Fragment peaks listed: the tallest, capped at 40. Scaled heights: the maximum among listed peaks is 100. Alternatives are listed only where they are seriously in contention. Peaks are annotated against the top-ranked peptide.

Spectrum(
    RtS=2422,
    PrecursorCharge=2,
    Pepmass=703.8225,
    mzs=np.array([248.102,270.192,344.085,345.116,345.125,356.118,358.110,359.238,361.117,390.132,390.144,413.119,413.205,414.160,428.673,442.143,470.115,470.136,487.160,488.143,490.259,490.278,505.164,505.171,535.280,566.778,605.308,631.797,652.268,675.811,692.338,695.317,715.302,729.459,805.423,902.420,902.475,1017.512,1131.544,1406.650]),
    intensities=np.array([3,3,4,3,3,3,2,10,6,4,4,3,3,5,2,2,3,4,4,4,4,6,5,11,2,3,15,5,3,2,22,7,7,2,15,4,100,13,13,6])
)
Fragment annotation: [(359.238, "y3"), (490.278, "y4"), (605.308, "y5"), (692.338, "y6"), (805.423, "y7"), (902.475, "y8"), (1131.544, "y10"), (631.797, "y11(2+)"), (390.144, "b3"), (505.171, "b4"), (715.302, "b6"), (487.160, "b4-H2O"), (488.143, "b4-NH3"), (361.117, "internal MND"), (413.205, "internal DPLS")]
Top hit: [+57.0215]-SMNDPLSDMIAR
Estimated confidence: likely, 70%
Not ruled out: another sequence or form - long shot, 30%
Measured neutral mass: 1405.630 Da

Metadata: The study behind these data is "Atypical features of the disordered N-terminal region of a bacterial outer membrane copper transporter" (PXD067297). Sample source (organism): Caulobacter vibrioides NA1000. Conditions of this sample: strain: NA1000; medium: PYE. The proteins underwent trypsin digestion. MS used: timsTOF Pro.